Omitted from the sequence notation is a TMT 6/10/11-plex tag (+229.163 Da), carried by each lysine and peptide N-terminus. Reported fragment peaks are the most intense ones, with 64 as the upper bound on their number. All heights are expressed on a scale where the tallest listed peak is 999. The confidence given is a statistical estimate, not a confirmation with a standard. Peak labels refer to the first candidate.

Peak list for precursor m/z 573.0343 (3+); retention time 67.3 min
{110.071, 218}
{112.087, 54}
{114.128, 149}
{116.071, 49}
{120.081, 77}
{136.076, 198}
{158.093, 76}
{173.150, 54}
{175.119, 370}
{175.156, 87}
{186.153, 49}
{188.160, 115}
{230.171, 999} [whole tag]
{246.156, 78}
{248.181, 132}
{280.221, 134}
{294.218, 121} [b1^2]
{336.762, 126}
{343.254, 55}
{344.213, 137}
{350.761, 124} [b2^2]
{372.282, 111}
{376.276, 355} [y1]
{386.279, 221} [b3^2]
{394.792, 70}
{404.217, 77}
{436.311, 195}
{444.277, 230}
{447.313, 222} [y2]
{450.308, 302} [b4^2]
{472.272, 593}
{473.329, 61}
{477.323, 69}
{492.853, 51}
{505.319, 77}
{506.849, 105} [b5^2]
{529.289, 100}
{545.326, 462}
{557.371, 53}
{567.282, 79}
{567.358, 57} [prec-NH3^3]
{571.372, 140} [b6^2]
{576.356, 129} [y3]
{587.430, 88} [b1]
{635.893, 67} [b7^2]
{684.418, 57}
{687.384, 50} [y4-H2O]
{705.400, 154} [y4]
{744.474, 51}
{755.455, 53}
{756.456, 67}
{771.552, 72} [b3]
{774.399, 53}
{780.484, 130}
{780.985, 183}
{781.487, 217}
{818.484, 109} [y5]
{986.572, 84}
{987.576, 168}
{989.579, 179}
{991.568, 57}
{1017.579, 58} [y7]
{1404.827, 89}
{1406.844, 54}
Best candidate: KLAQLEEAK (99%)
Modifications: only the fixed ones
Molecular formula: C69[13C]12H140N15[15N]3O21
Mass error: +3.3 ppm
Matched intensity: 37%
Termini: one end was not made by the enzyme
Order not fixed by the main ion series: none

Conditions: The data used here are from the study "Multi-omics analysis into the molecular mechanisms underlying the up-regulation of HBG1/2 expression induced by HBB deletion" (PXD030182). Derived from Homo sapiens. The study asks how homozygous knockout of HBB in the human erythroid progenitor cell line HUDEP2 leads to up-regulation of HBG1/2 (fetal globin). Wild-type and HBB-knockout cells (three biological replicates each) were compared by ATAC-seq, RNA-seq, TMT-labelled proteomics and TiO2-enriched phosphoproteomics. The sample: strain: HUDEP2; material: cells; mixed conditions: wild type and HBB knockout. The digestion used trypsin. The mass spectrometer used was LTQ Orbitrap, with HCD as the fragmentation method.